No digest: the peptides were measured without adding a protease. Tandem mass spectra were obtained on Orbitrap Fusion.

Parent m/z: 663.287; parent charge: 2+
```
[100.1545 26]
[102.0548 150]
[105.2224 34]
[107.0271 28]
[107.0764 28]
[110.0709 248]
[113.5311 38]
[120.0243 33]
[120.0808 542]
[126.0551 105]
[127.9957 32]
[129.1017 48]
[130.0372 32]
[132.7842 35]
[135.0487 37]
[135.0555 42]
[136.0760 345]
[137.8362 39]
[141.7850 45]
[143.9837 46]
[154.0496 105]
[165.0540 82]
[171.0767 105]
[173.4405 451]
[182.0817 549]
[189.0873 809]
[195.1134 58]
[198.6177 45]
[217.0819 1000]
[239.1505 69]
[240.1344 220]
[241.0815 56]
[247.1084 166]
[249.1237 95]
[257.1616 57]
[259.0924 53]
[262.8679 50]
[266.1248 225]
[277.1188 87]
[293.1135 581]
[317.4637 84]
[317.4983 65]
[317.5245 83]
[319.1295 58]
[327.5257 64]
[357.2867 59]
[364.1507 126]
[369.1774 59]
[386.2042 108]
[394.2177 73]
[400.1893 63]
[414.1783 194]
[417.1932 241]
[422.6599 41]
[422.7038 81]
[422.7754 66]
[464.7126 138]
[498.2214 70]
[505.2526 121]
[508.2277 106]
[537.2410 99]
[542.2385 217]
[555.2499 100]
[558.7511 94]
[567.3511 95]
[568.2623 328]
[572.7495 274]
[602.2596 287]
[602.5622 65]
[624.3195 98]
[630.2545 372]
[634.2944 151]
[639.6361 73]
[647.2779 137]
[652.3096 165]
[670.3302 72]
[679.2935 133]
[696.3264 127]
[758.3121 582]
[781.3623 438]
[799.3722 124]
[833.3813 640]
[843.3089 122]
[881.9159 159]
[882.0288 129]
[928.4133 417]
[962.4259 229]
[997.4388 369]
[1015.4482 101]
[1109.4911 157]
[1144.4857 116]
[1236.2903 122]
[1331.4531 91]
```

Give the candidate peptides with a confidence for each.
SEFEHQKEEY (confidence 0.99)

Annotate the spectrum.
102.0548 = immonium E | 110.0709 = immonium H | 120.0808 = immonium F | 136.0760 = immonium Y | 182.0817 = y1 | 189.0873 = a2 | 217.0819 = b2 | 241.0815 = int. EE-H2O | 249.1237 = int. EF-CO | 257.1616 = int. QK | 259.0924 = int. EE | 266.1248 = int. HQ | 277.1188 = int. EF | 293.1135 = y2-H2O | 364.1507 = b3 | 386.2042 = int. QKE | 394.2177 = int. HQK | 414.1783 = int. FEH | 417.1932 = y6 2+ | 508.2277 = b8 2+ | 542.2385 = int. FEHQ | 555.2499 = y8 2+ | 568.2623 = y4 | 572.7495 = b9 2+ | 602.2596 = a5 | 630.2545 = b5 | 679.2935 = y5-NH3 | 696.3264 = y5 | 758.3121 = b6 | 833.3813 = y6 | 962.4259 = y7 | 997.4388 = b8-H2O | 1015.4482 = b8 | 1109.4911 = y8 | 1144.4857 = b9